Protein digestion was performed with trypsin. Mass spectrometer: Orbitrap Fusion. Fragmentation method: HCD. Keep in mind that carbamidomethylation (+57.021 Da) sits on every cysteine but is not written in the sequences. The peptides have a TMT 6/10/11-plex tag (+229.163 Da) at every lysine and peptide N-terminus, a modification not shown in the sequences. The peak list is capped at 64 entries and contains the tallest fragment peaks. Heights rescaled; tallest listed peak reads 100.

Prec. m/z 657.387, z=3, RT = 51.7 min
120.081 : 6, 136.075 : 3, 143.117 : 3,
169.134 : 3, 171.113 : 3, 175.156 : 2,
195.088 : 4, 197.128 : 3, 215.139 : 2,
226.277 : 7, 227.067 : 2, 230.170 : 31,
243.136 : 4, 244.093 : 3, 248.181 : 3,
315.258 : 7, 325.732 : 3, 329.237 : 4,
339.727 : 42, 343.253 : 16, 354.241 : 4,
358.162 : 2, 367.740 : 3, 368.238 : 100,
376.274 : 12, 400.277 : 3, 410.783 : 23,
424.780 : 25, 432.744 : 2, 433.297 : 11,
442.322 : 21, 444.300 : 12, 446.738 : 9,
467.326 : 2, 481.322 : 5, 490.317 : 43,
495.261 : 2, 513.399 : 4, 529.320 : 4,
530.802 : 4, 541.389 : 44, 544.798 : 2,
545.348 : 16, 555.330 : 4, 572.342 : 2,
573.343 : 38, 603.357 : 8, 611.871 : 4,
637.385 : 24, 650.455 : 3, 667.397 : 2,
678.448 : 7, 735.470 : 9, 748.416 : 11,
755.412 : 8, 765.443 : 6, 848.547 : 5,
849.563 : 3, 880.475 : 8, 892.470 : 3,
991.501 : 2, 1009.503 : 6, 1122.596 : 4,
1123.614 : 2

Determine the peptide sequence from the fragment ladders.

Precursor record: m/z 657.387 | charge 3+ | neutral mass 1969.139 Da.

y ions: C-terminus first, starting mass water plus a proton (19.018):
y1 376.274: +357.256 = K(+229.16)
y2 433.297: +57.023 = G
y3 490.317: +57.020 = G
y4 637.385: +147.068 = F
y5 765.443: +128.058 = Q
y6 880.475: +115.032 = D
y8 1122.596: +242.121 = a gap, perhaps E + L/I, or N + Q
Last y ion to MH+: 847.55 = a gap, left open

b series, read from the N-terminus, starting from a proton (1.007):
b1 343.253: +342.246 = L/I with the terminal +229.16
b2 442.322: +99.069 = V
b3 541.389: +99.067 = V
b4 678.448: +137.059 = H
b5 735.470: +57.022 = G
b6 848.547: +113.077 = L/I

So far the sequence reads LVVHGL[242.121 Da]DQFGGK, with masses in place of the unread parts. L stands for leucine or isoleucine, which have the same mass.

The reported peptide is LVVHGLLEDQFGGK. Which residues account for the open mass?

242.121 = LE (calculated 242.127)
The whole peptide comes to 1969.140 Da, against 1969.139 measured.

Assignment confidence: secure, 99%
Fragment ions: 368.238 = b5++ | 541.389 = b3+ | 490.317 = y3+ | 339.727 = b4++ | 230.170 = cleaved tag | 424.780 = b6++ | 637.385 = y4+ | 442.322 = b2+ | 343.253 = b1+ | 376.274 = y1+ | 748.416 = y5-NH3+ | 433.297 = y2+ | 735.470 = b5+ | 603.357 = b9++ | 880.475 = y6+ | 678.448 = b4+ | 315.258 = a1+ | 765.443 = y5+ | 120.081 = Imm-F | 481.322 = b7++ | 848.547 = b6+ | 243.136 = LE internal | 195.088 = HG internal | 513.399 = a3+ | 1122.596 = y8+ | 244.093 = DQ internal | 650.455 = a4+ | 171.113 = GL internal | 143.117 = GL-CO internal | 358.162 = LED internal | 991.501 = y7-H2O+ | 215.139 = LE-CO internal